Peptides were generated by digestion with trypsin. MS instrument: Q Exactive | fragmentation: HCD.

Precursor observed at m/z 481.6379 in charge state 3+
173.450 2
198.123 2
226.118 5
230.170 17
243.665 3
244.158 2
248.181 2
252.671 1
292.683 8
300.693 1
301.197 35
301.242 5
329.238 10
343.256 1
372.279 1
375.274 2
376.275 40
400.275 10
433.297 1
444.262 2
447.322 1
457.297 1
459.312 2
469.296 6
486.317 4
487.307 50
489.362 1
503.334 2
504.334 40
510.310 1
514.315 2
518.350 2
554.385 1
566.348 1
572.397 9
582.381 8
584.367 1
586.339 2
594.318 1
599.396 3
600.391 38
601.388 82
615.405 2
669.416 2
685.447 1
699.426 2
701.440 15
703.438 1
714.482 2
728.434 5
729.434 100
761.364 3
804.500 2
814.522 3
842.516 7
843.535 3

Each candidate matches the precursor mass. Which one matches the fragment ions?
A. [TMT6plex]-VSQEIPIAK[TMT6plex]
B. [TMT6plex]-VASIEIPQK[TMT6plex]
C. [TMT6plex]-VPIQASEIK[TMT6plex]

The answer is B, [TMT6plex]-VASIEIPQK[TMT6plex]. Matching b and y ions: 3 for A, 11 for B and 3 for C.

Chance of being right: 0.99
Assignments:
mz,ion
376.275,y1+
504.334,y2+
252.671,y2++
601.388,y3+
301.197,y3++
329.238,b1+
400.275,b2+
487.307,b3+
600.391,b4+
729.434,b5+
842.516,b6+
244.158,y2-NH3++
292.683,y3-NH3++
469.296,b3-H2O+
582.381,b4-H2O+
301.242,a1+
372.279,a2+
459.312,a3+
572.397,a4+
701.440,a5+
814.522,a6+
198.123,internal-PQ-CO
226.118,internal-PQ
230.170,whole tag